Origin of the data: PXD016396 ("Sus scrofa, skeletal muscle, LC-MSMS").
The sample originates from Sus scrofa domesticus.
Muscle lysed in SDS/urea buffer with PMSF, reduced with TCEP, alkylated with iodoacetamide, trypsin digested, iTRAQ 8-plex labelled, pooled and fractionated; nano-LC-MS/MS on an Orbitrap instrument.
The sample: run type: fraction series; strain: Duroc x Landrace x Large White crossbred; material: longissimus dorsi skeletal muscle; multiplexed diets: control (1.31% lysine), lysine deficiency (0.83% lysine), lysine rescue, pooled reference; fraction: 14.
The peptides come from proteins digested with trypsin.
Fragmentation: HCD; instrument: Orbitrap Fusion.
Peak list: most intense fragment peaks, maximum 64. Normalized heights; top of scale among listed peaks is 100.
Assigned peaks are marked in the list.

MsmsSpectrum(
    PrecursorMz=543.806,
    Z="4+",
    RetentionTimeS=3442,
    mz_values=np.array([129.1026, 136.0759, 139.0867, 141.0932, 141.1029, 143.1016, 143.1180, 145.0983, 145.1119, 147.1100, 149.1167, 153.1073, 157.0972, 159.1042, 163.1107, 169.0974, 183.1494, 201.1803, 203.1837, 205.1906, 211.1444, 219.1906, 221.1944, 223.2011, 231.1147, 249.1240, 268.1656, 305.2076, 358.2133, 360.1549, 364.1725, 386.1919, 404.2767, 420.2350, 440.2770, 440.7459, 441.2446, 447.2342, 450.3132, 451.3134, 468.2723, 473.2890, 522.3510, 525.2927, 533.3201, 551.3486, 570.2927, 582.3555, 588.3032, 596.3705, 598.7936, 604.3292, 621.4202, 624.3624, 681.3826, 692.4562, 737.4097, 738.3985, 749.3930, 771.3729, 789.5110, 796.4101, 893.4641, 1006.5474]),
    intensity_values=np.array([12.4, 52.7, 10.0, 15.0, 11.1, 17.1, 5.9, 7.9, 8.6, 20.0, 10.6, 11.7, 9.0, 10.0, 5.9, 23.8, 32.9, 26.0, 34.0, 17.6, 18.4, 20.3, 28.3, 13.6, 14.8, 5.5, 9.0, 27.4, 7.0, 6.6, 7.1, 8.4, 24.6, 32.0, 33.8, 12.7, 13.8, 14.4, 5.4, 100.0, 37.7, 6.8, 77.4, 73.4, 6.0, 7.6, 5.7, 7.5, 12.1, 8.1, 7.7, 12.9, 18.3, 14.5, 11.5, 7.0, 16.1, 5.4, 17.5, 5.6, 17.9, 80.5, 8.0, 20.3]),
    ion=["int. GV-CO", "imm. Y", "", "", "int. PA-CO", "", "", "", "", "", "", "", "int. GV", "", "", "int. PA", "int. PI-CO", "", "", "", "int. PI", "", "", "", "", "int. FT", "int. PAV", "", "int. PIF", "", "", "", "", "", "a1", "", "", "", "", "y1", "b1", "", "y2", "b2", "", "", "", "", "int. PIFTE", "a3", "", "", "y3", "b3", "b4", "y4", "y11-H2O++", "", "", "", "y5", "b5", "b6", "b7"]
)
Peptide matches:
1. [+304.2054]-YGVGDPIFTEPAVAK[+304.2054] (0.99)
Modifications: an iTRAQ 8-plex tag on the N-terminus and an iTRAQ 8-plex tag on K15 | Backbone bonds with an ion: 12 of 14 | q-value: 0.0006 | Observed mass: 2171.195 Da | Order not fixed by the main ion series: F8-E10